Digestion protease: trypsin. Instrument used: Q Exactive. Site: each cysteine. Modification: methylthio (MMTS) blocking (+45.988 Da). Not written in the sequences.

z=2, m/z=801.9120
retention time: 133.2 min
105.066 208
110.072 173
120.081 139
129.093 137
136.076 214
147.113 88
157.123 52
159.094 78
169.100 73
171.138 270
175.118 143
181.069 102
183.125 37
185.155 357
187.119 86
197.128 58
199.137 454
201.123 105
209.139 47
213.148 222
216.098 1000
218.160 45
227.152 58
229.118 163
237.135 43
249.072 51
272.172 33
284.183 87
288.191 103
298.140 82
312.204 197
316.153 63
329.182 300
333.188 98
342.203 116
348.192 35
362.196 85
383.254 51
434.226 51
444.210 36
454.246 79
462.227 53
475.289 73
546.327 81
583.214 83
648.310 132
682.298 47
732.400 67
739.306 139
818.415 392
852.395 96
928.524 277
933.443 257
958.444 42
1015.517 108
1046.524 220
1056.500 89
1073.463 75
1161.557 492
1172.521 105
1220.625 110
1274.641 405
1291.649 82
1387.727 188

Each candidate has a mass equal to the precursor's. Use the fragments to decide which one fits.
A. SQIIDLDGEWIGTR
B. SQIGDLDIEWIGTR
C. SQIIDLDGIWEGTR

Pick C, SQIIDLDGIWEGTR.

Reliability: 99%
Fragment annotation:
y1	175.118
y3	333.188
y4	462.227
y5	648.310
y7	818.415
y8	933.443
y9	1046.524
y10	1161.557
y11	1274.641
y12	1387.727
b2	216.098
b3	329.182
internal-IID	342.203
imm W	159.094